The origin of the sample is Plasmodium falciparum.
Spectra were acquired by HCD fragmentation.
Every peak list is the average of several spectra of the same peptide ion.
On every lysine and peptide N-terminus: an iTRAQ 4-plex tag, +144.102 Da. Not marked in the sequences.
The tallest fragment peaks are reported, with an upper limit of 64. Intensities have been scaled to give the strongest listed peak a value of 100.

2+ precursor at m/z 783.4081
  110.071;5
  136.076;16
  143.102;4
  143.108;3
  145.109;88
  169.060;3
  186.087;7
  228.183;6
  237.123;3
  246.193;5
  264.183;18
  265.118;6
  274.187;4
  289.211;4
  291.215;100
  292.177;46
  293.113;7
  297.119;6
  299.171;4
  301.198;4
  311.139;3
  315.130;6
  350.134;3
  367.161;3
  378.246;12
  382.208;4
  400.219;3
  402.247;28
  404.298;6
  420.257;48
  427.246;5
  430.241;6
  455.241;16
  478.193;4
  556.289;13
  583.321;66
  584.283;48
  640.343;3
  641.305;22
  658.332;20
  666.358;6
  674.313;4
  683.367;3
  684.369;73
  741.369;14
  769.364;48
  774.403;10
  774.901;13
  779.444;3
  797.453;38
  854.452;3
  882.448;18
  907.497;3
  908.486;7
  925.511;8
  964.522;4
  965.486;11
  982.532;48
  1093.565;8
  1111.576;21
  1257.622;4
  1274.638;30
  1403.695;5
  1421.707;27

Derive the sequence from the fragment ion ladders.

A precursor at m/z 783.4081 with charge 2+ means a neutral mass of 1564.802 Da.

Series: y; read from: C-terminus; start: water plus a proton (19.018):
y1 291.215: +272.197 = K(+144.10)
y2 420.257: +129.042 = E
y3 583.321: +163.064 = Y
y4 684.369: +101.048 = T
y5 797.453: +113.084 = L/I
y6 925.511: +128.058 = Q
y7 982.532: +57.021 = G
y8 1111.576: +129.044 = E
y9 1274.638: +163.062 = Y
How far from the last y ion to MH+? 291.17 = F with the terminal +144.10

b series | from N-terminus | start H+ (1.007):
b1 292.177: +291.170 = F with the terminal +144.10
b2 455.241: +163.064 = Y
b3 584.283: +129.042 = E
b4 641.305: +57.022 = G
b5 769.364: +128.059 = Q
b6 882.448: +113.084 = L/I

This spectrum was matched to FYEGQLTYEK, which has a computed mass of 1564.802 Da. The mass differences alone cannot distinguish L from I.

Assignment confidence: very high
Ions assigned: 291.215 y(1) | 420.257 y(2) | 583.321 y(3) | 684.369 y(4) | 797.453 y(5) | 925.511 y(6) | 982.532 y(7) | 1111.576 y(8) | 556.289 y(8)++ | 1274.638 y(9) | 292.177 b(1) | 455.241 b(2) | 584.283 b(3) | 641.305 b(4) | 769.364 b(5) | 882.448 b(6) | 274.187 y(1)-NH3 | 402.247 y(2)-H2O | 666.358 y(4)-H2O | 779.444 y(5)-H2O | 907.497 y(6)-H2O | 908.486 y(6)-NH3 | 964.522 y(7)-H2O | 1093.565 y(8)-H2O | 965.486 b(7)-H2O | 264.183 a(1) | 427.246 a(2) | 741.369 a(5) | 854.452 a(6) | 774.403 precursor-H2O++ | 774.901 precursor-NH3++ | 186.087 int(GQ) | 237.123 int(TY-CO) | 265.118 int(TY) | 293.113 int(YE) | 297.119 int(EGQ-H2O) | 299.171 int(GQL) | 315.130 int(EGQ) | 350.134 int(YEG) | 400.219 int(GQLT) | 478.193 int(YEGQ) | 136.076 imm(Y) | 145.109 cleaved tag